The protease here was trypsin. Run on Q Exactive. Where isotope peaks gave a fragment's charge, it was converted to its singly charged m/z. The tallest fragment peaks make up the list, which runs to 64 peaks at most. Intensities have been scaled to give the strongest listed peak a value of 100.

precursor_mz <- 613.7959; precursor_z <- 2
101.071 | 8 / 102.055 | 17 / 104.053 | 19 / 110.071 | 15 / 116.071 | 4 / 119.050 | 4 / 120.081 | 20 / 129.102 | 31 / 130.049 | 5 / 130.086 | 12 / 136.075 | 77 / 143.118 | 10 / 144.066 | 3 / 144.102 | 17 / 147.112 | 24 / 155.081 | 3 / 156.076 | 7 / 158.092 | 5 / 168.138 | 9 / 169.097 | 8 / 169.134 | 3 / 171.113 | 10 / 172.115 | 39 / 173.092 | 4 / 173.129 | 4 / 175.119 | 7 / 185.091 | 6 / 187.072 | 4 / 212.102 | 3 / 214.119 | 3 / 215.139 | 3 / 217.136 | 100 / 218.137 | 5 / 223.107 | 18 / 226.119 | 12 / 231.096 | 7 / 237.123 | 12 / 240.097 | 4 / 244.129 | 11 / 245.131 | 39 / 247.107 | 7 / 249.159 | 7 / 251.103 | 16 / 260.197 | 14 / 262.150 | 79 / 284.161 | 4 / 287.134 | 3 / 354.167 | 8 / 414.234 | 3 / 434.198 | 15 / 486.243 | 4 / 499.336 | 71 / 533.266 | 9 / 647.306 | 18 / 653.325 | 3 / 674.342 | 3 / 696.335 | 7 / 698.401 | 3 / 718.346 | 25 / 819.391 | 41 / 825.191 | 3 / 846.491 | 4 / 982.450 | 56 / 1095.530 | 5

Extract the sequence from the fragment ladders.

The precursor has m/z 613.7959 and charge 2+, which gives a neutral mass of 1225.577 Da.

y series (read from the C-terminus; start 19.018, water plus a proton):
y1 175.119: +156.101 = R
y2 262.150: +87.031 = S
y4 434.198: +172.048 = a gap that fits D + G (order open)
y5 533.266: +99.068 = V
y6 647.306: +114.040 = N
y7 718.346: +71.040 = A
y8 819.391: +101.045 = T
y9 982.450: +163.059 = Y
y10 1095.530: +113.080 = L/I
How far from the last y ion to MH+? 131.05 = M

That gives MLYTANV<172.048>SR; these steps do not settle the rest. Leu and Ile weigh the same, so both are written L.

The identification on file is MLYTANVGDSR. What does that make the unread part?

GD accounts for the 172.048 gap (calc. 172.048).
Total: 1225.576 Da calculated, 1225.577 Da from the precursor.

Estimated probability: 0.99
Fragment assignments: 104.053 (immonium M); 136.075 (immonium Y); 155.081 (internal TA-H2O); 158.092 (y1-NH3+); 173.092 (internal TA); 175.119 (y1+); 214.119 (internal NV); 217.136 (a2+); 245.131 (b2+); 262.150 (y2+); 287.134 (internal TAN); 434.198 (y4+); 533.266 (y5+); 647.306 (y6+); 718.346 (y7+); 819.391 (y8+); 982.450 (y9+); 1095.530 (y10+)